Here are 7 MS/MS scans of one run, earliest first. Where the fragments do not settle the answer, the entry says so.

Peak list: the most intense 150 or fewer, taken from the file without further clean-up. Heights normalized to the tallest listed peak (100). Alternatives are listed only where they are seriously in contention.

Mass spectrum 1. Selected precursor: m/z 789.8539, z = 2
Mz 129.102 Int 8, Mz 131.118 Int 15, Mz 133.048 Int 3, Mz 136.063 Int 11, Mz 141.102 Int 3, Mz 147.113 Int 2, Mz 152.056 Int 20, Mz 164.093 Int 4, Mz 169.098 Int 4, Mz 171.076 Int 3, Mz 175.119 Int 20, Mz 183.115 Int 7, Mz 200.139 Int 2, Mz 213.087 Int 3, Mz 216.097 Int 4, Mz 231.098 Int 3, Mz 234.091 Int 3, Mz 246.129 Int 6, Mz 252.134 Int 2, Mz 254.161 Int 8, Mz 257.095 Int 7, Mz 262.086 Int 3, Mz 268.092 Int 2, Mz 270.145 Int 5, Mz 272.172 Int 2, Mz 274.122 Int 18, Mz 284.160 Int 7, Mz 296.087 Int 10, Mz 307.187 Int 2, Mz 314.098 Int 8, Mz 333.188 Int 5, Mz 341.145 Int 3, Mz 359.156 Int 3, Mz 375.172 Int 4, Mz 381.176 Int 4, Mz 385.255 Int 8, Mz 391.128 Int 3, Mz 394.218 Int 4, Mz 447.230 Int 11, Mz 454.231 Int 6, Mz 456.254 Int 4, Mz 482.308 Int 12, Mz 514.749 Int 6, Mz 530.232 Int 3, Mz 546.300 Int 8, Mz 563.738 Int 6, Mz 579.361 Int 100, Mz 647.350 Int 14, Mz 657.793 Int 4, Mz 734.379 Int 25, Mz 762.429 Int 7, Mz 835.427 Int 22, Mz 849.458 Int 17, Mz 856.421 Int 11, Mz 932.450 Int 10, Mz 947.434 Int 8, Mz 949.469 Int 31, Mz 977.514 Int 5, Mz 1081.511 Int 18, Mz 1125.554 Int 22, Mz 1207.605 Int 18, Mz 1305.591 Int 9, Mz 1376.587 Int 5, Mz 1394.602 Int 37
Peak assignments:
  175.119 y1
  246.129 a2
  274.122 b2
  341.145 internal TEQ-H2O
  359.156 internal TEQ
  375.172 b3
  385.255 y3
  391.128 internal C(+57.02)TE
  482.308 y4
  579.361 y5
  762.429 y7-H3PO4
  849.458 y8-H3PO4
  947.434 y8
  977.514 y9-H3PO4
  1207.605 y11-H3PO4
  1305.591 y11
Putative peptide: IC(+57.02)TEQSNS(+79.97)PPPIR [95%]

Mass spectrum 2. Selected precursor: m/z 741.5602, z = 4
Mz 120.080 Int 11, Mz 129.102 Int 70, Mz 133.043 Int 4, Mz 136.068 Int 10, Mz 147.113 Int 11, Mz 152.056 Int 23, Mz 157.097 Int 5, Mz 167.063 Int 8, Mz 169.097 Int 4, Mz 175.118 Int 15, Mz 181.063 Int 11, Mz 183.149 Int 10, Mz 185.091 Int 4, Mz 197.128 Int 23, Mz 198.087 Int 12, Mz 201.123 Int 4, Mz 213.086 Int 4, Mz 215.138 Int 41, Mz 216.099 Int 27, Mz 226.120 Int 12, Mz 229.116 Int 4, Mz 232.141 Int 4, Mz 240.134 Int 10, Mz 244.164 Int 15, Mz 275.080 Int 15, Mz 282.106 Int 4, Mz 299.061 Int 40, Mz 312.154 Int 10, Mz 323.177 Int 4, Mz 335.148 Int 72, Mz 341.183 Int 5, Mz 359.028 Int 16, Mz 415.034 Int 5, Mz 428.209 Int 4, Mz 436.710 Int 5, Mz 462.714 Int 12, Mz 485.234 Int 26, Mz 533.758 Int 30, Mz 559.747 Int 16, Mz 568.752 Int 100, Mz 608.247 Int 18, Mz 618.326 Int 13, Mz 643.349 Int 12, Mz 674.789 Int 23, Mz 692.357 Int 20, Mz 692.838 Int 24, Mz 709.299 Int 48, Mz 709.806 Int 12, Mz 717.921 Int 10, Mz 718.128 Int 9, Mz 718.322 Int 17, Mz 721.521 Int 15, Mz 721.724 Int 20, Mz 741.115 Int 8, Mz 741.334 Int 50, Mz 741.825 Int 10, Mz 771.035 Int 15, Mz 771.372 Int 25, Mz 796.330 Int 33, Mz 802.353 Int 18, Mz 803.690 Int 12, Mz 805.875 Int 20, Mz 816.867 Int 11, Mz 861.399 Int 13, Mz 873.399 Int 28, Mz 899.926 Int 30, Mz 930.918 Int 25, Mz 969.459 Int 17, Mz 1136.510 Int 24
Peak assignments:
  133.043 C(cam) immonium
  157.097 internal SP-CO
  175.118 y1
  185.091 internal SP
  198.087 internal SQ-H2O
  201.123 internal LS
  213.086 internal PD
  215.138 a2
  216.099 internal SQ
  275.080 internal C(+57.02)N
  312.154 b3-H2O
  335.148 y2
  341.183 internal PDK
  462.714 y8^2+
  559.747 y10-H2O^2+
  568.752 y10^2+
  608.247 y5
  674.789 y12^2+
  709.299 y6
  718.322 y13^2+
  796.330 y7
  816.867 y15-H3PO4^2+
  873.399 y16-H3PO4^2+
  930.918 y17-H3PO4^2+
  1136.510 y10
Putative peptide: ELSQC(+57.02)NC(+57.02)IDLS(+79.97)KSPDPDKSTGTDC(+57.02)R [60%] / ELSQC(+57.02)NC(+57.02)IDLSKS(+79.97)PDPDKSTGTDC(+57.02)R [35%]

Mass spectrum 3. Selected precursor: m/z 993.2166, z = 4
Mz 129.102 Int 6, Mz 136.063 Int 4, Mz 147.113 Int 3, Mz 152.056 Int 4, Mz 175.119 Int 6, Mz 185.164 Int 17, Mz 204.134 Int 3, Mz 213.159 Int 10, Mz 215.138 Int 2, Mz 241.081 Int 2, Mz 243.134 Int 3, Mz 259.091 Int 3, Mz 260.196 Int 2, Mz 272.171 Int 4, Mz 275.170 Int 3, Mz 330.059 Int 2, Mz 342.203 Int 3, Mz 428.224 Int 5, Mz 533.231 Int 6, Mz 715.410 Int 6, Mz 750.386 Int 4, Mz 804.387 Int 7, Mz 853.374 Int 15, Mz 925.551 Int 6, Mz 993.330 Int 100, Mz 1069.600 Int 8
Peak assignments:
  129.102 y1-H2O
  147.113 y1
  185.164 a2
  204.134 y2
  213.159 b2
  215.138 internal LE-CO
  241.081 internal EE-H2O
  243.134 internal LE
  259.091 internal EE
  275.170 y3
  342.203 b3
  715.410 y7
  925.551 y9
  1069.600 y11
Putative peptide: VLEESSIENQDVSQERPHS(+79.97)NGELQDSGPLAQQLAGK [15%] / VLEESSIENQDVS(+79.97)QERPHSNGELQDSGPLAQQLAGK [15%] / VLEESS(+79.97)IENQDVSQERPHSNGELQDSGPLAQQLAGK [15%] / VLEES(+79.97)SIENQDVSQERPHSNGELQDSGPLAQQLAGK [15%] / none of these [40%]

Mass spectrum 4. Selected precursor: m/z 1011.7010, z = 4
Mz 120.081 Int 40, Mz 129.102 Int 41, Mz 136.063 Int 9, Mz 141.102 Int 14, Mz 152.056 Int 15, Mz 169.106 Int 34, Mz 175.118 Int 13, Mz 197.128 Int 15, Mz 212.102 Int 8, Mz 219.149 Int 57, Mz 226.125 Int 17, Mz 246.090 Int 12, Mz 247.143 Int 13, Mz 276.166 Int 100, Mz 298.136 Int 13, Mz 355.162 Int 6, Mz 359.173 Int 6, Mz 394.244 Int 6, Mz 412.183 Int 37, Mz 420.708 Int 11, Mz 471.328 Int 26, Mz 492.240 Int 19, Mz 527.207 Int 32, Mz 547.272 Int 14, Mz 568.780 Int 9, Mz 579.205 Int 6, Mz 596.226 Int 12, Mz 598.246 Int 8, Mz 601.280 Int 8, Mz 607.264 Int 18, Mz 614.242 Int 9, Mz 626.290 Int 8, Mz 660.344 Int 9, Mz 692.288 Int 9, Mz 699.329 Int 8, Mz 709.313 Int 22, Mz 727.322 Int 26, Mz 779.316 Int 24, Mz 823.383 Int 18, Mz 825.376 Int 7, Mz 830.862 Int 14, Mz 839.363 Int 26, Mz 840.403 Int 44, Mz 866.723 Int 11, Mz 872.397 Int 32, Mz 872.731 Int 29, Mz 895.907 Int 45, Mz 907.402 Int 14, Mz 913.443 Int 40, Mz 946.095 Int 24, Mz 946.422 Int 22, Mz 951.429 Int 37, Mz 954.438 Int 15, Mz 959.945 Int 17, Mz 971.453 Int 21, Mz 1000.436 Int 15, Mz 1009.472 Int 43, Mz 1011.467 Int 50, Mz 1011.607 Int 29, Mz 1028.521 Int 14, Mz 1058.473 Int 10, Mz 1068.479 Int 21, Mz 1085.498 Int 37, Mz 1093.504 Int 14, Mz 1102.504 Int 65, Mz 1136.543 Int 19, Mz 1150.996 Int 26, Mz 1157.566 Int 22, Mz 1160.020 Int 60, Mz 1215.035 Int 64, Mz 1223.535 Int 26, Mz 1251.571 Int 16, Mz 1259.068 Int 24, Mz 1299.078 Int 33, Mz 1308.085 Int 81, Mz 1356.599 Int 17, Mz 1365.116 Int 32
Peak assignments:
  120.081 F immonium
  175.118 y1
  197.128 internal VP
  212.102 internal NP
  219.149 a2
  246.090 internal MN
  247.143 b2
  276.166 y2
  298.136 internal PAE
  359.173 internal LMN
  412.183 internal PAEN
  492.240 y4
  527.207 internal PAEND
  568.780 y10^2+
  598.246 internal PAQDGE
  607.264 y5
  614.242 internal PAENDS
  626.290 y11^2+
  779.316 y7
  839.363 y15-H3PO4^2+
  895.907 y16-H3PO4^2+
  907.402 y8
  959.945 y17-H3PO4^2+
  1009.472 y18-H3PO4^2+
  1058.473 y18^2+
  1102.504 y20-H3PO4^2+
  1136.543 y10
  1160.020 y21-H3PO4^2+
  1251.571 y11
  1308.085 y24-H3PO4^2+
  1365.116 y25-H3PO4^2+
Putative peptide: FVPAENDSILMNPAQDGEVQLS(+79.97)QNDDKTKGDDTDTR [90%]

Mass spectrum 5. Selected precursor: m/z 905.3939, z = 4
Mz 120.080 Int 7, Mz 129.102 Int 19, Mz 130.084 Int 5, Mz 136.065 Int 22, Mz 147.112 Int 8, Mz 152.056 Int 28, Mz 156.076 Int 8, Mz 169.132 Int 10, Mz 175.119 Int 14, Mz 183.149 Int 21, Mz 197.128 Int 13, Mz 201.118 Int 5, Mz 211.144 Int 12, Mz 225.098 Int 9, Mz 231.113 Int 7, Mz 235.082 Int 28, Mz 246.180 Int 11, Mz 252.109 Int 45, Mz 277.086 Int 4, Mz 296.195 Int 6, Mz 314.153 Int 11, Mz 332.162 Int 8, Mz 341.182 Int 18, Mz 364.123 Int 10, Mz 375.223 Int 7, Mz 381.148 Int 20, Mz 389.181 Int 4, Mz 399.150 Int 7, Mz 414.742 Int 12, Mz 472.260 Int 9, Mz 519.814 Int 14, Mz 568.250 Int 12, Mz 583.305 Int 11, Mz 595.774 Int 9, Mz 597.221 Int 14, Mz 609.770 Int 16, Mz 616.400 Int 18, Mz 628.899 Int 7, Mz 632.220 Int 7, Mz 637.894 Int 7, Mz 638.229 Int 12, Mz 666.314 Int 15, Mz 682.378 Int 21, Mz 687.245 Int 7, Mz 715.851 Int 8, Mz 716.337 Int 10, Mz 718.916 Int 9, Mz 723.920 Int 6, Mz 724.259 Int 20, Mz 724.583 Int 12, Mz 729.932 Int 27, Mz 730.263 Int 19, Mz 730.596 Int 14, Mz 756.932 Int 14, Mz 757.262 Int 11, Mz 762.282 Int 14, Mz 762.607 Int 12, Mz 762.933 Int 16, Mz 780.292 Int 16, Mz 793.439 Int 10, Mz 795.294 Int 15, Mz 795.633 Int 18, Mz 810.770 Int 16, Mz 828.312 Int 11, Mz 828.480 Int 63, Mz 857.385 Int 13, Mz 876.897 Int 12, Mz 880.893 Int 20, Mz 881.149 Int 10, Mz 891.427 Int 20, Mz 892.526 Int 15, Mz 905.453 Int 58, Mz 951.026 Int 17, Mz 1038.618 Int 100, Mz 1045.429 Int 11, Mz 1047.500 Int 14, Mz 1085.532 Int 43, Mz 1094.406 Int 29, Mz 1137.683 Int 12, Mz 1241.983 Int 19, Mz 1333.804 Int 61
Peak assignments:
  120.080 F immonium
  129.102 y1-H2O
  130.084 y1-NH3
  147.112 y1
  169.132 internal PV-CO
  183.149 internal PL-CO
  197.128 internal PV
  211.144 internal PL
  235.082 b2-NH3
  246.180 y2
  252.109 b2
  296.195 internal PVV
  341.182 internal PDK
  364.123 b3-NH3
  375.223 y3
  381.148 b3
  414.742 y7^2+
  519.814 y9^2+
  583.305 internal PDKIE
  597.221 b5
  616.400 y5
  638.229 b13-H3PO4^2+
  682.378 internal PDKIEV
  780.292 b8-H3PO4
  810.770 b16-H3PO4^2+
  828.480 y7
  880.893 p-H3PO4^4+
  881.149 p-H3PO4^4+ isotope
  951.026 y17^2+
  1038.618 y9
  1137.683 y10
  1241.983 b24-H3PO4^2+
  1333.804 y12
Putative peptide: NHETDGGS(+79.97)AHGDDDDDGPHFEPVVPLPDKIEVK [85%] / NHET(+79.97)DGGSAHGDDDDDGPHFEPVVPLPDKIEVK [5%]

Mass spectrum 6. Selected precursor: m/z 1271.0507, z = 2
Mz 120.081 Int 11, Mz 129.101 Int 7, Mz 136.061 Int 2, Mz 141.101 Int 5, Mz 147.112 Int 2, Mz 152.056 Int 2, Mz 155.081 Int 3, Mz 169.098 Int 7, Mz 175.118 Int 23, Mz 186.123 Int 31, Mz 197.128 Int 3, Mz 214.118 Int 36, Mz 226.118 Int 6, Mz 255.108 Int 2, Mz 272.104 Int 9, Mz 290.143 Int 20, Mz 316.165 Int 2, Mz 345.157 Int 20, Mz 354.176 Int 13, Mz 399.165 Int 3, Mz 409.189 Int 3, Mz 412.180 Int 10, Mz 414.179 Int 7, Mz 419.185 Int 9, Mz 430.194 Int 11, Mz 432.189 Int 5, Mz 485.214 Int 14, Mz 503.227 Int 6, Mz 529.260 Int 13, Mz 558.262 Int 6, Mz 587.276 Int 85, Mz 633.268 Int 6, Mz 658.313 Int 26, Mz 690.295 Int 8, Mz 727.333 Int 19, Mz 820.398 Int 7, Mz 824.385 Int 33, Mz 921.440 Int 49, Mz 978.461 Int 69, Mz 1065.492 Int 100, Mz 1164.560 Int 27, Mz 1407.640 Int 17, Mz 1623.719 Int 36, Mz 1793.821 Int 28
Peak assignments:
  120.081 F immonium
  141.101 internal AP-CO
  155.081 internal GP
  169.098 internal AP
  175.118 y1
  186.123 a2
  214.118 b2
  290.143 y2
  345.157 b3
  414.179 b4-H2O
  419.185 y3
  430.194 internal DQVS
  432.189 b4
  485.214 b5-H2O
  503.227 b5
  587.276 y5
  633.268 b6-NH3
  658.313 y6
  690.295 b7-NH3
  727.333 y7-H3PO4
  820.398 b8
  824.385 y8-H3PO4
  921.440 b9
  978.461 y10-H3PO4
  1065.492 y11-H3PO4
  1164.560 y12-H3PO4
  1407.640 y14-H3PO4
  1623.719 y16-H3PO4
  1793.821 y18-H3PO4
Putative peptide: NVMSAFGLTDDQVSGPPS(+79.97)APAEDR [99%]

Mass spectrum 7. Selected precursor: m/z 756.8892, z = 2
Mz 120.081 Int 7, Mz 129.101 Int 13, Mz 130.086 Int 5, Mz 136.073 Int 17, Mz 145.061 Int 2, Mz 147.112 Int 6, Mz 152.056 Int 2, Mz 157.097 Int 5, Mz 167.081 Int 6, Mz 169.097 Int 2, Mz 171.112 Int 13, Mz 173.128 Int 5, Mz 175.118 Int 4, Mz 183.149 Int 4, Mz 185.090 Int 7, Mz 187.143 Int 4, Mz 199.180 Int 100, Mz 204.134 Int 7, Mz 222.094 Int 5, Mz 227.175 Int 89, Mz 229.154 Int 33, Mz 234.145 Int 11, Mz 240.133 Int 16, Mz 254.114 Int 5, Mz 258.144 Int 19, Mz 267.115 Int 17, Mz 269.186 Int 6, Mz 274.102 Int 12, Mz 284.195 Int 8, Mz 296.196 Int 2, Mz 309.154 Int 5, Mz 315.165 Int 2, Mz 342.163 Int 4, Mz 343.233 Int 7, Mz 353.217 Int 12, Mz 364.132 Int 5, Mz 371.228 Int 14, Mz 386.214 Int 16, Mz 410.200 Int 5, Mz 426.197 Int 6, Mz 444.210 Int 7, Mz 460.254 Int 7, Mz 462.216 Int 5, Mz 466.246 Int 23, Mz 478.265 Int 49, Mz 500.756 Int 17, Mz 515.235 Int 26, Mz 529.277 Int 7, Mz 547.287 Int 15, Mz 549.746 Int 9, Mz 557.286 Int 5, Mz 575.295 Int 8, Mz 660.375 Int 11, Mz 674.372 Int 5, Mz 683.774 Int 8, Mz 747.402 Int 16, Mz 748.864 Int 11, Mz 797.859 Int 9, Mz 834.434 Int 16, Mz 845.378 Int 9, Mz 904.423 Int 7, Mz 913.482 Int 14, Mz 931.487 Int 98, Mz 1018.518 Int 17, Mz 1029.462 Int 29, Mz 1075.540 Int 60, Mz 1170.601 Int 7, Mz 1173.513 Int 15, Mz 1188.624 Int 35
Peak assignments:
  120.081 F immonium
  129.101 y1-H2O
  130.086 y1-NH3
  145.061 internal GS
  147.112 y1
  157.097 internal SP-CO
  167.081 internal SP-H2O
  171.112 internal LG
  185.090 internal SP
  199.180 a2
  227.175 b2
  234.145 y2
  240.133 internal LGS-H2O
  258.144 internal LGS
  284.195 internal LLG
  371.228 internal LLGS
  460.254 y4-H2O
  466.246 y9-H3PO4^2+
  478.265 y4
  515.235 y9^2+
  547.287 y5-H3PO4
  549.746 y10-H2O^2+
  660.375 y6-H3PO4
  747.402 y7-H3PO4
  834.434 y8-H3PO4
  845.378 y7
  931.487 y9-H3PO4
  1018.518 y10-H3PO4
  1029.462 y9
  1075.540 y11-H3PO4
  1173.513 y11
  1188.624 y12-H3PO4
Putative peptide: LLLGSPSSLS(+79.97)PFSK [99%]

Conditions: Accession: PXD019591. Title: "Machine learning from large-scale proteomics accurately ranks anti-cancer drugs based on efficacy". The sample originates from Homo sapiens. The digest was prepared with trypsin. MS used: Q Exactive Plus.